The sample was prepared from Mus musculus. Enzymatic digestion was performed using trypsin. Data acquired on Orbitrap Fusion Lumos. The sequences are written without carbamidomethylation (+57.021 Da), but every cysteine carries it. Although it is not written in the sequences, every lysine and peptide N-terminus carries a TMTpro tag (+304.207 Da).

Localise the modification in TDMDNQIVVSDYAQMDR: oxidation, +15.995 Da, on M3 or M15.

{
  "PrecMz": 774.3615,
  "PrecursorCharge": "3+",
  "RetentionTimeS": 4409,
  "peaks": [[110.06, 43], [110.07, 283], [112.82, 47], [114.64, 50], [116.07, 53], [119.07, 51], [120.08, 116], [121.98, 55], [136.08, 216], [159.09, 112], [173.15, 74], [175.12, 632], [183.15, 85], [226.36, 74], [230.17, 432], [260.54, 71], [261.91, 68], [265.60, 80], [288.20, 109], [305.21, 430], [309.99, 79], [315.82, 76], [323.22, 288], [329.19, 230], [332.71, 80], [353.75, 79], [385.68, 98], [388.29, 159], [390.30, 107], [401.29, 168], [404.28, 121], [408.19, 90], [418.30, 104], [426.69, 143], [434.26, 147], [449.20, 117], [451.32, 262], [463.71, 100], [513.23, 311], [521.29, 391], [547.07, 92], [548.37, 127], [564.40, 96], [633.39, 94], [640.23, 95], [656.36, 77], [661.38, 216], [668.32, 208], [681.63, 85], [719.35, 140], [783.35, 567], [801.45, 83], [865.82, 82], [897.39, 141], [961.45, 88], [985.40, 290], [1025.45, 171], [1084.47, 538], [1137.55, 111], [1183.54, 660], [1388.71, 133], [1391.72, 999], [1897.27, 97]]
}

Site: M3. Peptide: TDM[+15.9949]DNQIVVSDYAQMDR. Ion(s) b4 at 783.35, y9 at 1084.47 and y10 at 1183.54: match for M3, no match for M15.

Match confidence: 99%
Fragment ions:
136.08: immonium Y
175.12: y1
305.21: tag ion
521.29: b2
668.32: b3
719.35: b4-CH4SO
783.35: b4
897.39: b5
961.45: b6-CH4SO
985.40: y8
1025.45: b6
1084.47: y9
1183.54: y10